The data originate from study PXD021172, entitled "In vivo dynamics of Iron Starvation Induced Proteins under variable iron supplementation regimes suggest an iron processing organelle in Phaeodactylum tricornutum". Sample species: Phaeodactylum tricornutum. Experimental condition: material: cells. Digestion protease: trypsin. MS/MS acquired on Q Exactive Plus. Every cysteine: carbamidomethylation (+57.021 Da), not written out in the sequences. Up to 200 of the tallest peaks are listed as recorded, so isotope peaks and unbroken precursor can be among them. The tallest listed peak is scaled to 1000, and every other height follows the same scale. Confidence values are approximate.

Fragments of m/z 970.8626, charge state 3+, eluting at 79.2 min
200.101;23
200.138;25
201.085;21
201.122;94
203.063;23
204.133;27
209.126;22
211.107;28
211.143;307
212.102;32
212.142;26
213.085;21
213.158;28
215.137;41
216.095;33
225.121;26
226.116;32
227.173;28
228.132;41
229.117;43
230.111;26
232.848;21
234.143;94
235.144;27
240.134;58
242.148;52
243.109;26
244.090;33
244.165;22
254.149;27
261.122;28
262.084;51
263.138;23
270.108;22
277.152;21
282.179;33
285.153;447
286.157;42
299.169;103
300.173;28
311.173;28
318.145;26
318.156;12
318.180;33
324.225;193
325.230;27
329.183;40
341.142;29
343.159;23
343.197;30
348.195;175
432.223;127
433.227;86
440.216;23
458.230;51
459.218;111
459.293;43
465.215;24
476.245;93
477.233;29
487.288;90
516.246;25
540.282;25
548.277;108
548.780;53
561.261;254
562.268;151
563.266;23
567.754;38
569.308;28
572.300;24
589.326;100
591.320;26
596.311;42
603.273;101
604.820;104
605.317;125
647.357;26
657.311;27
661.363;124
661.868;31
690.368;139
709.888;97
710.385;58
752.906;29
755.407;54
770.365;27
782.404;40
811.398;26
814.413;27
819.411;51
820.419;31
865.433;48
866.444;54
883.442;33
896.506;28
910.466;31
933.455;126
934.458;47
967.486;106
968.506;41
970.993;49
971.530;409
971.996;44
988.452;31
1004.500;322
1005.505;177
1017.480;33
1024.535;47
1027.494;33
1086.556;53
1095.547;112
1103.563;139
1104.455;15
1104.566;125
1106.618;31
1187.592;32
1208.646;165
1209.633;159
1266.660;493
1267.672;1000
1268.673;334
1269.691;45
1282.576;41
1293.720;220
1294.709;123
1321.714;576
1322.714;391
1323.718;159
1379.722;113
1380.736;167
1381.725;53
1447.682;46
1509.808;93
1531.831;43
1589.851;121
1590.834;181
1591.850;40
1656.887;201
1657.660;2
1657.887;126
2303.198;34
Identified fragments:
b12	1321.714
int. VAN	285.153
b12 isotope	1322.714
y9	1004.500
a12	1293.720
int. LLP	324.225
y9 isotope	1005.505
y12 isotope	1380.736
b11	1208.646
b12 2nd isotope	1323.718
b22-17^2+	1209.633
y10	1103.563
y6	690.368
y8	933.455
y10 isotope	1104.566
b11^2+ isotope	605.317
b12^2+	661.363
y14	1589.851
y12	1379.722
b10	1095.547
y4-17	459.218
b10^2+	548.277
b9	967.486
b11^2+	604.820
b3	299.169
y5	589.326
b13^2+	709.888
y2	234.143
y4	476.245
int. PLLY	487.288
b13^2+ isotope	710.385
b7	755.407
b10^2+ isotope	548.780
y10-17	1086.556
y4-18	458.230
y7	819.411
y8 isotope	934.458
b14	1531.831
int. VAN isotope	286.157
b11-17^2+	596.311
y7 isotope	820.419
b12^2+ isotope	661.868
int. LQT	343.197
int. PDQ	341.142
b3 isotope	300.173
int. LLP isotope	325.230
y2 isotope	235.144
y4-17^2+	230.111
y5-17	572.300
Likeliest peptide: NALQTARPDQLLPLLYVANETLQNSK
Posterior probability: 95%
Mods: none
Molecular formula: C128H212N36O41
Calculated monoisotopic mass: 2909.5611 Da
Error: +1.7 ppm
Intensity explained: 47%
Bonds covered: 16 of 25
Protein match: CID domain-containing protein (PHATR_46847, B5Y3Y9)
Protein's organism: Phaeodactylum tricornutum